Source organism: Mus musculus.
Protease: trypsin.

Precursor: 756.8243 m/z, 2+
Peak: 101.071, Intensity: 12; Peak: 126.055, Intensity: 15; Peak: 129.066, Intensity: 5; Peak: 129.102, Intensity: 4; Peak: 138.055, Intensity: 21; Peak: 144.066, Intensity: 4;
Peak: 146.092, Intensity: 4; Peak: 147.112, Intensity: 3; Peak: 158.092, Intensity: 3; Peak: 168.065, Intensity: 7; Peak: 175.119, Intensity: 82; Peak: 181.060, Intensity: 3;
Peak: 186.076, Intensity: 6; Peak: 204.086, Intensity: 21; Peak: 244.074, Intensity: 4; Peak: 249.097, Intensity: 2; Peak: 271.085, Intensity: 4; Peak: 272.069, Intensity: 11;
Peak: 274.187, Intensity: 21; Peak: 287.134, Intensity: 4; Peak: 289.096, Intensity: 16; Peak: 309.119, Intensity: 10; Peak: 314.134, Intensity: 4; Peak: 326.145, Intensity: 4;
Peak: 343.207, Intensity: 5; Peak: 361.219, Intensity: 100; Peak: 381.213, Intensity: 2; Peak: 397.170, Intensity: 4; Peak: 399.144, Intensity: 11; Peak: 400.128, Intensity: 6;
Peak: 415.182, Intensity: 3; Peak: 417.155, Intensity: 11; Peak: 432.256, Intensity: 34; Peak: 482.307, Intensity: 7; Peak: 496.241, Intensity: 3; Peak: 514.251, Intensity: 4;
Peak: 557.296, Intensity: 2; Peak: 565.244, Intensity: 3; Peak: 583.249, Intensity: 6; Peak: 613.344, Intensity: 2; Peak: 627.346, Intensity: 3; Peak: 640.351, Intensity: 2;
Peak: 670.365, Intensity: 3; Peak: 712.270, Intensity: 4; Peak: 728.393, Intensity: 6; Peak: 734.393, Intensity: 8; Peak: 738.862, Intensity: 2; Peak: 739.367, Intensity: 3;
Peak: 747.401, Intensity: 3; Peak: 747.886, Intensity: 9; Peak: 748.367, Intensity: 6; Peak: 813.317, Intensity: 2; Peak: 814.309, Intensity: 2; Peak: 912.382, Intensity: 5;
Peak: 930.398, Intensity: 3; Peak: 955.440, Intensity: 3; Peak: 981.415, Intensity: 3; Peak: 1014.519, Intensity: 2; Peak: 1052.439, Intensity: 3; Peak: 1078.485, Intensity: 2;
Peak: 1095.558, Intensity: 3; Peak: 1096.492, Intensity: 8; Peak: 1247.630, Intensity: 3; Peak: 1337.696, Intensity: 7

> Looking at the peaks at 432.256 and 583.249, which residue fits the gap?
The step is 150.993; cysteine (C) with trioxidation has residue mass 150.994 and matches it.

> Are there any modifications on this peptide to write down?
Yes, specifically carbamidomethylation on C2 and trioxidation on C9.

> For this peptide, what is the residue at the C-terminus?
Arginine, written R.

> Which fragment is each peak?
101.071 a1 | 158.092 y1-NH3 | 175.119 y1 | 271.085 b2-H2O | 272.069 b2-NH3 | 274.187 y2 | 289.096 b2 | 314.134 PTD internal | 343.207 y3-H2O | 361.219 y3 | 399.144 b3-H2O | 400.128 b3-NH3 | 415.182 PTDT internal | 417.155 b3 | 432.256 y4 | 514.251 PTDTV internal | 565.244 y5-H2O | 583.249 y5 | 712.270 b6-H2O | 813.317 b7-H2O | 814.309 b7-NH3 | 912.382 b8-H2O | 930.398 b8 | 1078.485 y10-H2O | 1096.492 y10

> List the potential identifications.
* QC(cam)QPTDTVC(triox)ASVR	probable, 90%

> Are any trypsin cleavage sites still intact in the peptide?
No, none.